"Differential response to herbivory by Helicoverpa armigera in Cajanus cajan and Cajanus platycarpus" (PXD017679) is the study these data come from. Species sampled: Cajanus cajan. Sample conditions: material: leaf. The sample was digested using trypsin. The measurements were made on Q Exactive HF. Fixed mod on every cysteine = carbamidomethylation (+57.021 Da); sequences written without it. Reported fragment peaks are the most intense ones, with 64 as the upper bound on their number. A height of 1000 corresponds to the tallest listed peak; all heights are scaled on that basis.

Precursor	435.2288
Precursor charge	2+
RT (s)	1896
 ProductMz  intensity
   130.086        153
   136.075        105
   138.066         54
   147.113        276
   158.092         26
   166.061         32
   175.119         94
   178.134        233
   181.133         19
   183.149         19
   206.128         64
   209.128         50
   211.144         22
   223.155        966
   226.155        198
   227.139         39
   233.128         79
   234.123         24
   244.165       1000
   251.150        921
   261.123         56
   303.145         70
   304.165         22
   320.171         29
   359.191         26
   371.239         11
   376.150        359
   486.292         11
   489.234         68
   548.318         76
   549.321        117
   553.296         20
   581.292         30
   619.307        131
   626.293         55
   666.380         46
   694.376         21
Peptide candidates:
1. HLPYDPK, high
Modifications: none
Chemical formula: C41H60N10O11
Calculated monoisotopic mass: 868.4443 Da
Precursor error: -1.4 ppm
Backbone bonds with an ion: 4 of 6
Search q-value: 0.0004
Protein: GST N-terminal domain-containing protein (KK1_020158, A0A151U9E4)
Residues: 86-92
Precursor neutral mass: 868.443 Da
Interpreted peaks: 130.086 -> y1-17, 136.075 -> imm(Y), 147.113 -> y1, 183.149 -> internal-LP-28, 211.144 -> internal-LP, 223.155 -> a2, 226.155 -> y2-18, 227.139 -> y2-17, 233.128 -> internal-PY-28, 244.165 -> y2, 251.150 -> b2, 261.123 -> internal-PY, 359.191 -> y3, 376.150 -> internal-PYD, 489.234 -> internal-LPYD, 619.307 -> y5, 626.293 -> b5